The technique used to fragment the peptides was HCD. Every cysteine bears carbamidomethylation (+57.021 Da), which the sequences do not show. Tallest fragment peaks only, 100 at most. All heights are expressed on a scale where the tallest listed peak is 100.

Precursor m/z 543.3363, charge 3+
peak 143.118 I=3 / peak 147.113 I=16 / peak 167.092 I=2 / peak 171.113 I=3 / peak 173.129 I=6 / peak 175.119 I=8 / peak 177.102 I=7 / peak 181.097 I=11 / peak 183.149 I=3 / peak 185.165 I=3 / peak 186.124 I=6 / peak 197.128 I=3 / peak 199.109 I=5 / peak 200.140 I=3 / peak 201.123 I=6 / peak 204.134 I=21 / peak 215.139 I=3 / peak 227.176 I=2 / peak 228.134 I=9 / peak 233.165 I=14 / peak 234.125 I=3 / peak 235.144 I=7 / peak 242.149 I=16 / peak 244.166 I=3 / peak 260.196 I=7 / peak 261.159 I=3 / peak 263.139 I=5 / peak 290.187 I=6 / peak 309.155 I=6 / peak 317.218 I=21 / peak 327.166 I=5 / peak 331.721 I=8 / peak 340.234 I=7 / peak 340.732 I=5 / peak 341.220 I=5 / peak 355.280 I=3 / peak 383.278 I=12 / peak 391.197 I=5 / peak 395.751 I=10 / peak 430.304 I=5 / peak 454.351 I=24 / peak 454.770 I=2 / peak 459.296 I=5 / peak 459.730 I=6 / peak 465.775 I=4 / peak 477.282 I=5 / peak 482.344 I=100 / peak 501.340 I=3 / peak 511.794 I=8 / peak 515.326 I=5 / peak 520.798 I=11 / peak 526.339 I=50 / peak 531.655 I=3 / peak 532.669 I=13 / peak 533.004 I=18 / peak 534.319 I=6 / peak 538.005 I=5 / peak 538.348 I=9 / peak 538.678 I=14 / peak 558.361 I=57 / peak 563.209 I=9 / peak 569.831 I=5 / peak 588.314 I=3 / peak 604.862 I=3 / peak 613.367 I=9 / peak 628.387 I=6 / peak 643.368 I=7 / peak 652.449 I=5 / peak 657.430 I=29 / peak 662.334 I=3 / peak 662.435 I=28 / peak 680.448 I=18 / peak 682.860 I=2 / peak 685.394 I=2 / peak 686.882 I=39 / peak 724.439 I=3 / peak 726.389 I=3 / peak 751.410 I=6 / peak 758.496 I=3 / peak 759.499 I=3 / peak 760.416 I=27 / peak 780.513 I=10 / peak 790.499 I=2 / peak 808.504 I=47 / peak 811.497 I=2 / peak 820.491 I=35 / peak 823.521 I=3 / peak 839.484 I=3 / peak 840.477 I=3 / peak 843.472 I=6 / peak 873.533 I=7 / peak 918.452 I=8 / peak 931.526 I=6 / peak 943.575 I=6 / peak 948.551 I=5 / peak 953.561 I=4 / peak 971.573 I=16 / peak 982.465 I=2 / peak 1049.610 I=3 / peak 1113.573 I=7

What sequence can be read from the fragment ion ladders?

For precursor m/z 543.3363 and charge 3+: neutral mass 1626.987 Da.

y ions in order from the C-terminus, measured from water plus a proton (19.018):
y1 147.113: +128.095 = K
y2 204.134: +57.021 = G
y3 317.218: +113.084 = L/I
y4 430.304: +113.086 = L/I
y5 501.340: +71.036 = A
y6 558.361: +57.021 = G
y7 657.430: +99.069 = V
y8 820.491: +163.061 = Y
y9 948.551: +128.060 = Q
y10 1049.610: +101.059 = T
Spacing between the final y ion and MH+: 578.38 = a gap of unknown composition

b ladder (N-terminus first), start = proton (1.007):
b ion 383.278: +382.271 = a gap of unknown composition
b ion 482.344: +99.066 = V
b ion 680.448: +198.104 = possibly P + T
b ion 808.504: +128.056 = Q
b ion 971.573: +163.069 = Y

b 482.344 plus y 1049.610 differs from the neutral mass plus two protons by 97.05 = P

That gives [382.271 Da]VPTQYVGALLGK; these steps do not settle the rest. Leu and Ile weigh the same, so both are written L.

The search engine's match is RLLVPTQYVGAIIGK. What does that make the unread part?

The gap of 382.271 is RLL, calculated 382.269.
Its calculated mass is 1626.982 Da, and the precursor gives 1626.987.

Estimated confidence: 99%
Matched peaks: 147.113 (y1) | 204.134 (y2) | 317.218 (y3) | 430.304 (y4) | 501.340 (y5) | 558.361 (y6) | 657.430 (y7) | 820.491 (y8) | 948.551 (y9) | 1049.610 (y10) | 383.278 (b3) | 482.344 (b4) | 680.448 (b6) | 808.504 (b7) | 971.573 (b8) | 186.124 (y2-H2O) | 931.526 (y9-NH3) | 233.165 (b4-NH3(2+)) | 662.435 (b6-H2O) | 331.721 (b6-H2O(2+)) | 790.499 (b7-H2O) | 395.751 (b7-H2O(2+)) | 953.561 (b8-H2O) | 477.282 (b8-H2O(2+)) | 355.280 (a3) | 454.351 (a4) | 652.449 (a6) | 780.513 (a7) | 943.575 (a8) | 143.118 (internal-IG-CO) | 171.113 (internal-IG) | 181.097 (internal-PT-H2O) | 197.128 (internal-VP) | 199.109 (internal-PT) | 227.176 (internal-LL) | 228.134 (internal-VGA) | 235.144 (internal-YV-CO) | 242.149 (internal-GAI) | 263.139 (internal-YV) | 309.155 (internal-PTQ-H2O) | 327.166 (internal-PTQ) | 341.220 (internal-VGAI) | 391.197 (internal-QYV)